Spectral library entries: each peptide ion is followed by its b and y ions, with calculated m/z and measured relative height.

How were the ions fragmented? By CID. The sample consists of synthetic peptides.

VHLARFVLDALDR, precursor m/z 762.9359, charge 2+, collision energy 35
237.13 42 b(2)
290.15 8 y(2)
350.22 45 b(3)
401.23 4 y(7) 2+
403.23 25 y(3)
412.25 14 b(7) 2+
421.26 22 b(4)
474.27 779 y(4)
526.31 36 b(9) 2+
577.36 40 b(5)
588.33 32 y(10) 2+
589.29 53 y(5)
644.87 29 y(11) 2+
702.38 67 y(6)
713.40 104 y(12) 2+
724.43 16 b(6)
801.45 34 y(7)
823.49 35 b(7)
936.58 63 b(8)
948.51 83 y(8)
1051.60 999 b(9)
1122.64 26 b(10)
1175.65 3 y(10)
1235.73 26 b(11)
1288.74 4 y(11)
1350.75 286 b(12)

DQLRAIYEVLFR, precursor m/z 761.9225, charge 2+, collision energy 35
244.09 9 b(2)
322.19 9 y(2)
349.20 1 b(6) 2+
357.18 4 b(3)
413.73 1 y(6) 2+
430.73 1 b(7) 2+
435.27 16 y(3)
495.26 6 b(8) 2+
513.28 17 b(4)
534.34 104 y(4)
544.79 6 b(9) 2+
583.84 17 y(9) 2+
584.32 17 b(5)
601.33 2 b(10) 2+
640.38 15 y(10) 2+
663.38 19 y(5)
674.87 2 b(11) 2+
697.40 14 b(6)
704.41 999 y(11) 2+
826.45 58 y(6)
860.46 14 b(7)
939.53 42 y(7)
989.51 110 b(8)
1010.57 85 y(8)
1088.57 43 b(9)
1166.67 1 y(9)
1201.66 41 b(10)
1279.75 1 y(10)
1348.73 38 b(11)

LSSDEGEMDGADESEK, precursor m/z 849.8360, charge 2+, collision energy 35
276.16 18 y(2)
288.16 1 b(3)
363.19 157 y(3)
403.18 76 b(4)
491.20 3 y(9) 2+
492.23 191 y(4)
532.22 96 b(5)
555.72 4 y(10) 2+
584.23 6 y(11) 2+
589.25 56 b(6)
607.26 351 y(5)
678.29 112 y(6)
706.26 40 y(13) 2+
718.29 175 b(7)
735.32 907 y(7)
749.78 380 y(14) 2+
793.29 152 y(15) 2+
849.33 1 b(8)
850.34 1 y(8)
964.36 378 b(9)
981.38 999 y(9)
1021.38 37 b(10)
1092.42 172 b(11)
1110.43 235 y(10)
1167.45 926 y(11)
1207.44 166 b(12)
1296.49 255 y(12)
1336.48 96 b(13)
1411.52 114 y(13)
1423.52 25 b(14)
1498.55 107 y(14)
1552.56 73 b(15)
1585.58 26 y(15)

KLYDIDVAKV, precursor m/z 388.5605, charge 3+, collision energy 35
118.09 45 y(1)
159.11 9 y(3) 2+
203.13 9 b(3) 2+
208.65 176 y(4) 2+
242.19 127 b(2)
246.18 124 y(2)
266.16 478 y(5) 2+
317.18 919 b(5) 2+
317.22 919 y(3)
322.70 47 y(6) 2+
374.70 836 b(6) 2+
380.22 237 y(7) 2+
405.25 53 b(3)
416.29 693 y(4)
424.23 700 b(7) 2+
459.75 81 b(8) 2+
461.75 23 y(8) 2+
518.29 6 y(9) 2+
520.28 620 b(4)
523.80 246 b(9) 2+
531.31 999 y(5)
633.36 426 b(5)
644.40 38 y(6)
748.39 323 b(6)
759.42 1 y(7)
847.46 4 b(7)
918.49 11 b(8)

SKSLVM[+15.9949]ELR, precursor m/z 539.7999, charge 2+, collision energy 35
175.12 31 y(1)
208.63 1 b(4) 2+
216.13 248 b(2)
258.16 3 b(5) 2+
282.64 3 y(4) 2+
288.20 254 y(2)
303.17 49 b(3)
332.18 3 y(5) 2+
388.72 10 y(6) 2+
396.20 1 b(7) 2+
416.25 63 b(4)
417.25 52 y(3)
432.24 8 y(7) 2+
452.74 3 b(8) 2+
496.28 67 y(8) 2+
515.32 79 b(5)
564.28 187 y(4)
662.35 14 b(6)
663.35 272 y(5)
776.43 241 y(6)
791.40 183 b(7)
863.47 999 y(7)
904.48 40 b(8)
991.56 1 y(8)

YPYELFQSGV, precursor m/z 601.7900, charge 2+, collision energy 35
175.11 99 y(2)
261.12 46 b(2)
262.14 399 y(3)
390.20 272 y(4)
424.19 106 b(3)
537.27 475 y(5)
650.35 34 y(6)
666.31 261 b(5)
779.39 41 y(7)
813.38 148 b(6)
941.44 158 b(7)
942.46 999 y(8)
1028.47 32 b(8)
1039.51 7 y(9)
1085.49 76 b(9)

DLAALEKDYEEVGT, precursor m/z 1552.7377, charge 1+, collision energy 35
484.28 144 b(5)
534.24 19 y(5)
613.32 433 b(6)
697.30 75 y(6)
741.41 445 b(7)
812.33 32 y(7)
856.44 936 b(8)
940.43 471 y(8)
1019.50 602 b(9)
1069.47 201 y(9)
1148.55 918 b(10)
1182.55 127 y(10)
1253.59 145 y(11)
1277.59 482 b(11)
1324.63 117 y(12)
1376.66 999 b(12)
1433.68 178 b(13)
1437.71 170 y(13)

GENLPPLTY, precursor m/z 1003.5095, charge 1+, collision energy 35
283.13 2 y(2)
301.11 1 b(3)
396.21 1 y(3)
414.20 4 b(4)
493.27 23 y(4)
511.25 22 b(5)
590.32 999 y(5)
608.30 6 b(6)
703.40 75 y(6)
721.39 176 b(7)
817.45 19 y(7)
822.44 539 b(8)
946.49 1 y(8)

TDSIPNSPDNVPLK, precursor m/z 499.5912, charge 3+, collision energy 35
147.11 27 y(1)
179.13 3 y(3) 2+
217.08 826 b(2)
260.20 22 y(2)
304.11 112 b(3)
343.20 95 y(6) 2+
357.25 228 y(3)
391.72 756 y(7) 2+
417.20 295 b(4)
435.24 102 y(8) 2+
456.32 190 y(4)
514.25 30 b(5)
540.79 818 y(10) 2+
570.36 170 y(5)
597.33 72 y(11) 2+
628.29 149 b(6)
640.85 999 y(12) 2+
685.39 58 y(6)
698.36 123 y(13) 2+
715.33 49 b(7)
782.44 381 y(7)
812.38 9 b(8)
869.47 26 y(8)
927.41 3 b(9)
983.52 4 y(9)
1041.45 2 b(10)
1080.57 8 y(10)

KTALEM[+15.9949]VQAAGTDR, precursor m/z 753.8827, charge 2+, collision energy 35
230.15 27 b(2)
290.15 55 y(2)
301.19 46 b(3)
391.19 86 y(3)
395.21 21 b(7) 2+
409.21 26 y(8) 2+
414.27 145 b(4)
448.22 576 y(4)
459.24 58 b(8) 2+
482.73 76 y(9) 2+
519.25 535 y(5)
530.28 47 b(10) 2+
543.31 286 b(5)
547.25 52 y(10) 2+
590.29 786 y(6)
603.79 86 y(11) 2+
609.31 65 b(12) 2+
639.31 173 y(12) 2+
689.84 661 y(13) 2+
690.35 575 b(6)
718.35 999 y(7)
789.42 326 b(7)
817.42 614 y(8)
917.48 278 b(8)
964.45 652 y(9)
988.51 218 b(9)
1059.55 207 b(10)
1093.49 729 y(10)
1116.57 47 b(11)
1206.58 283 y(11)
1217.62 49 b(12)
1277.62 483 y(12)
1332.65 312 b(13)
1378.66 378 y(13)